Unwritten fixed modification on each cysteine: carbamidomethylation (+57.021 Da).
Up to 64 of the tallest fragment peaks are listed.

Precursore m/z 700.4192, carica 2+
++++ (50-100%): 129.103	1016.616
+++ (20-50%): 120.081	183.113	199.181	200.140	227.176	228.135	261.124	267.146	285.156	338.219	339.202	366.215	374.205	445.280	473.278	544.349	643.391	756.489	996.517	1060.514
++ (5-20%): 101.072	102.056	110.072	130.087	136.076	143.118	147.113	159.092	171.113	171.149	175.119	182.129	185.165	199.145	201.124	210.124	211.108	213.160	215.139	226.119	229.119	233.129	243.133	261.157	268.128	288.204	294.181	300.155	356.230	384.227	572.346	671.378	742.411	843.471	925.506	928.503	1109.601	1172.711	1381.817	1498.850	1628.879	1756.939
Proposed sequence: QVGVPYIVVALNK
Confidence in the match: 99%
Mods: none; Theoretical neutral mass: 1398.8235 Da; Backbone bonds with an ion: 7 of 12; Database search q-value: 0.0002; From protein: Elongation factor Tu (tuf2, A0ABY3Z539); Protein's organism: Streptomyces rimosus; Observed mass: 1398.824 Da; Residues the ladder does not order: Q1-V2, P5-V8, A10-L11
Fragment annotation:
m/z 1016.616: y9
m/z 129.103: y1-H2O
m/z 200.140: a2
m/z 285.156: b3
m/z 473.278: int. VPYI
m/z 228.135: b2
m/z 445.280: y4
m/z 544.349: y5
m/z 366.215: b4-H2O
m/z 267.146: b3-H2O
m/z 572.346: int. PYIVV
m/z 261.157: y2
m/z 147.113: y1
m/z 211.108: b2-NH3
m/z 1172.711: y11
m/z 101.072: a1
m/z 136.076: imm Y
m/z 210.124: b2-H2O
m/z 268.128: b3-NH3
m/z 356.230: y3-H2O
m/z 384.227: b4
m/z 130.087: y1-NH3

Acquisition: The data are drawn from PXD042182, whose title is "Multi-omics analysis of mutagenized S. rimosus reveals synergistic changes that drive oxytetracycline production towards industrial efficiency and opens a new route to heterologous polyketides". The sample was taken from Streptomyces rimosus subsp. rimosus. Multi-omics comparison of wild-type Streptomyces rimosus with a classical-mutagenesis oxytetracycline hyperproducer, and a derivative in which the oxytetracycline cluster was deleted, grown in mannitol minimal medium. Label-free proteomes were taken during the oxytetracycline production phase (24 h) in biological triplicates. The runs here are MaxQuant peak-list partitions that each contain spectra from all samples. Experimental condition: material: cells. The protease used was trypsin. Spectra from Q Exactive HF. These are deconvoluted peaks, so an ion of higher charge, the precursor included, can appear at its 1+ m/z.